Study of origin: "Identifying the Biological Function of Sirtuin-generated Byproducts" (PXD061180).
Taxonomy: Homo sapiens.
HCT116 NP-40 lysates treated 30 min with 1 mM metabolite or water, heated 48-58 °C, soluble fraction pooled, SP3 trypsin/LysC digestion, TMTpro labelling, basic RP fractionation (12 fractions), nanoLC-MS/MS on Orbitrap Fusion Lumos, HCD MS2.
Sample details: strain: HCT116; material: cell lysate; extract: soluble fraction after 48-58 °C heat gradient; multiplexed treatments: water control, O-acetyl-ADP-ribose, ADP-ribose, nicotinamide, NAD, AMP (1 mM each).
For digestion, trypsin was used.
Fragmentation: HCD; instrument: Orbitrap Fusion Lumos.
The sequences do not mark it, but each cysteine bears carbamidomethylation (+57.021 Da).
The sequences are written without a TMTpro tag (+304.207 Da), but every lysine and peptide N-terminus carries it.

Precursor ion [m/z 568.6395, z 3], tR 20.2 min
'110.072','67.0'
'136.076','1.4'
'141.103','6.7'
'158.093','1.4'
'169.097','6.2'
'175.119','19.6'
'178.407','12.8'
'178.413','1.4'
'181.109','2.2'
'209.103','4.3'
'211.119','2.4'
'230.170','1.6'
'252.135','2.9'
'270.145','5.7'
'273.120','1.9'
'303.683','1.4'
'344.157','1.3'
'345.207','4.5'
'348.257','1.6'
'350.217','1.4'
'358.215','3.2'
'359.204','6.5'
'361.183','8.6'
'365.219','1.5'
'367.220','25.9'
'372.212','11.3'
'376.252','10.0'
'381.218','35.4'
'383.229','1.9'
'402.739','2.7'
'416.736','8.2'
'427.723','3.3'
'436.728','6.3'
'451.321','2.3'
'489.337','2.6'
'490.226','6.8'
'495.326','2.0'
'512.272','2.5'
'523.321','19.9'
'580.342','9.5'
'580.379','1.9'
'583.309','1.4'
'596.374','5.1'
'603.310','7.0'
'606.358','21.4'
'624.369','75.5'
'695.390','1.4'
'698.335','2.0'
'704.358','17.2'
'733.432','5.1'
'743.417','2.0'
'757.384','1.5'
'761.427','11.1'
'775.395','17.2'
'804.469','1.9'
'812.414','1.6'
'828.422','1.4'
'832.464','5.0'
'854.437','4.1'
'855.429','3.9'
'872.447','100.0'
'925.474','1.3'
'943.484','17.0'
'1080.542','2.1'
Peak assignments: [(175.12, "y1"), (361.18, "y3"), (490.23, "y4"), (603.31, "y5"), (704.36, "y6"), (775.40, "y7"), (872.45, "y8"), (436.73, "y8²⁺"), (943.48, "y9"), (1080.54, "y10"), (376.25, "b1"), (523.32, "b2"), (624.37, "b3"), (761.43, "b4"), (381.22, "b4²⁺"), (832.46, "b5"), (416.74, "b5²⁺"), (158.09, "y1-NH3"), (273.12, "y2-NH3"), (344.16, "y3-NH3"), (757.38, "y7-H2O"), (854.44, "y8-H2O"), (855.43, "y8-NH3"), (427.72, "y8-H2O²⁺"), (925.47, "y9-H2O"), (606.36, "b3-H2O"), (743.42, "b4-H2O"), (372.21, "b4-H2O²⁺"), (348.26, "a1"), (495.33, "a2"), (596.37, "a3"), (733.43, "a4"), (804.47, "a5"), (141.10, "internal-AP-CO"), (169.10, "internal-AP"), (181.11, "internal-HA-CO"), (209.10, "internal-HA"), (252.14, "internal-PAT-H2O"), (270.15, "internal-PAT"), (383.23, "internal-PATL"), (512.27, "internal-PATLE"), (583.31, "internal-PATLEA"), (110.07, "immonium H")]
Peptide: AFTHAPATLEADR
Certainty: confident, 99%
PTMs: only the fixed ones
Molecular formula: C69[13C]7H119N19[15N]2O23
Error: +0.2 ppm
Bond coverage: 11 of 12
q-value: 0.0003
Source protein: Activator of 90 kDa heat shock protein ATPase homolog 1 (AHSA1, O95433)
Residues: 234-246
Protein's organism: Homo sapiens
Peptide ends: one end was not made by the enzyme
Order taken from the database: A11-D12